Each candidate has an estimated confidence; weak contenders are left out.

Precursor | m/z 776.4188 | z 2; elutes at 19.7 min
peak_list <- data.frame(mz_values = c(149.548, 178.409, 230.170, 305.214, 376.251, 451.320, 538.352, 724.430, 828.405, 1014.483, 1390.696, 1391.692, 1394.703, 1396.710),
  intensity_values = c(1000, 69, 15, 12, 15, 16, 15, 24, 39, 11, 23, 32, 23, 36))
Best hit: [TMTpro]-ASSYDWSK[TMTpro] (prob. 85%)
Modifications: a TMTpro tag on the N-terminus and a TMTpro tag on K8
Elemental formula: C58[13C]14H108N12[15N]4O21
Precursor mass error: +0.3 ppm
Source protein: mRNA export factor RAE1 (RAE1, P78406)
Position in protein: 333-340
Species: Homo sapiens
Measured neutral mass: 1550.823 Da
Termini: one end was not made by the enzyme
Fragment matches: 451.320 -> y1; 538.352 -> y2; 724.430 -> y3; 376.251 -> b1; 828.405 -> b5; 1014.483 -> b6; 305.214 -> cleaved tag

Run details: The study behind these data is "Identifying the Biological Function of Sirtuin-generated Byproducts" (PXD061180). The sample was prepared from Homo sapiens. Experimental condition: strain: HCT116; material: cell lysate; extract: soluble fraction after 48-58 °C heat gradient; multiplexed treatments: water control, O-acetyl-ADP-ribose, ADP-ribose, nicotinamide, NAD, AMP (1 mM each). Proteolytic enzyme: trypsin. Measured on Orbitrap Fusion Lumos (HCD).